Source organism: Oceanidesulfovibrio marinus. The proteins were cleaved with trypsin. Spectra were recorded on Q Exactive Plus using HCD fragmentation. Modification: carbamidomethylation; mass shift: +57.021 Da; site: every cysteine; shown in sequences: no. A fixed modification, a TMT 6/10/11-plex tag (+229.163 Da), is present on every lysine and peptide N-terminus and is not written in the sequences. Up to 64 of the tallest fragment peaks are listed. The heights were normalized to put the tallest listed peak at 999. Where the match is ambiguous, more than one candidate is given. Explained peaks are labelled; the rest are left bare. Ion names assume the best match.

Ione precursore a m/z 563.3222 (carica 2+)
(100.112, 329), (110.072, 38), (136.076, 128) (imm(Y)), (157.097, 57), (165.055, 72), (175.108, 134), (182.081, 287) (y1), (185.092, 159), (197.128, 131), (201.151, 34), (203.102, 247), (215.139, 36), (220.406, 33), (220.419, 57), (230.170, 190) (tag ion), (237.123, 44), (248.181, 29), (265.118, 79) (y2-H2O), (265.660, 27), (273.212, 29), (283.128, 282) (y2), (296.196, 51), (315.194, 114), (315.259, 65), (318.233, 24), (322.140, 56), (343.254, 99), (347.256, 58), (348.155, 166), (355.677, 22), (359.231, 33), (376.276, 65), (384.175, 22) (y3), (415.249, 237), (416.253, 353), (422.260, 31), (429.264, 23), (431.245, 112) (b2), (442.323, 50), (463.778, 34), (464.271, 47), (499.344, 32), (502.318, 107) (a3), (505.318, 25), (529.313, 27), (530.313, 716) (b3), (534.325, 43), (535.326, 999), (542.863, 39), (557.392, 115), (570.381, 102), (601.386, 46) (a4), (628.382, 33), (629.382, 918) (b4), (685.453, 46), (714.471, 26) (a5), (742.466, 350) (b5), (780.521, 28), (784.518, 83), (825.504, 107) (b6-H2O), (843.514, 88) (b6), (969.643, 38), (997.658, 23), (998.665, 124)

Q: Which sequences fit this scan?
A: SNVVITTY
Probability correct: 99%

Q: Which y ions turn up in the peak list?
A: y1, y2 and y3.